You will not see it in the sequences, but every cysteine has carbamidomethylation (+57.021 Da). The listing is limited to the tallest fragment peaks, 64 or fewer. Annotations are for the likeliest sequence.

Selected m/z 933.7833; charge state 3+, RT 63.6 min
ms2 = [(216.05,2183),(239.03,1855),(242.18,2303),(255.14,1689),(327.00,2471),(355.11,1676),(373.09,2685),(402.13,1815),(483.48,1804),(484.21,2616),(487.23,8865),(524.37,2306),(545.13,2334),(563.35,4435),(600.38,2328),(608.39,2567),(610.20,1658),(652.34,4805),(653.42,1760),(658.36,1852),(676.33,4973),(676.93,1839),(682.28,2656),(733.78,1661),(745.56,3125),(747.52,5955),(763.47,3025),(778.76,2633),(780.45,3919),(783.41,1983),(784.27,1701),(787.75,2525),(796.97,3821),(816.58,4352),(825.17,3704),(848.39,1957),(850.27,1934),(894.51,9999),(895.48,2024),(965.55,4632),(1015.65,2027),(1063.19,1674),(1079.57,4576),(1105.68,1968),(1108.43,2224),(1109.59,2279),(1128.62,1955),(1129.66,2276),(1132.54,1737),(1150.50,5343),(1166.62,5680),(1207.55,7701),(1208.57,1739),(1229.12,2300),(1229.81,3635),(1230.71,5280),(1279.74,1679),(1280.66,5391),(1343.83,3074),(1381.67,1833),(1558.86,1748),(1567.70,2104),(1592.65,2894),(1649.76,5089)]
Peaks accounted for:
487.23  y4
600.38  y5 +I
747.52  y6 +F
1109.59  y9 +SQF
1166.62  y10 +G
1280.66  y11 +N
1381.67  y12 +T
1592.65  y14 +PN
796.97  y14(2+)
1649.76  y15 +G
239.03  b2 +HT
563.35  b6
676.33  b7 +L
763.47  b8 +S
965.55  b10 +MA
483.48  b10(2+)
1079.57  b11 +N
1150.50  b12 +A
1207.55  b13 +G
816.58  y15-H2O(2+)
658.36  b7-H2O
1132.54  b12-H2O
894.51  y7 or b9
1208.57  b13+i
Top hit: HTGPGILSMANAGPNTNGSQFFICTAK(+8), secure, 99%
Modifications: a heavy SILAC label on K27
Precursor mass error: -2.8 ppm
Matched intensity: 51%
Bond coverage: 15 of 26
Protein: Peptidyl-prolyl cis-trans isomerase A (PPIA, P62937)
Position in protein: 92-118
Organism: Homo sapiens
Precursor neutral mass: 2798.328 Da
Residues whose order the peaks leave open: H1-T2, G3-I6, M9-A10, P14-N15, S19-F21, C24-K27

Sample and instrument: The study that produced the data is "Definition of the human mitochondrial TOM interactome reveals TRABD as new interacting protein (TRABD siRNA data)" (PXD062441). Origin (species): Homo sapiens. Sample details: strain: HEK293 Flp-In T-REx; material: whole cell lysate; medium: SILAC DMEM high glucose with 10% dialyzed FBS; time: 72 h after siRNA transfection; silac mix: TRABD siRNA versus non-targeting siRNA. The enzyme used for digestion was trypsin. The measurements used Orbitrap Ascend as the mass spectrometer and HCD for fragmentation. Fragments were measured at unit resolution, so match them within 0.5 m/z.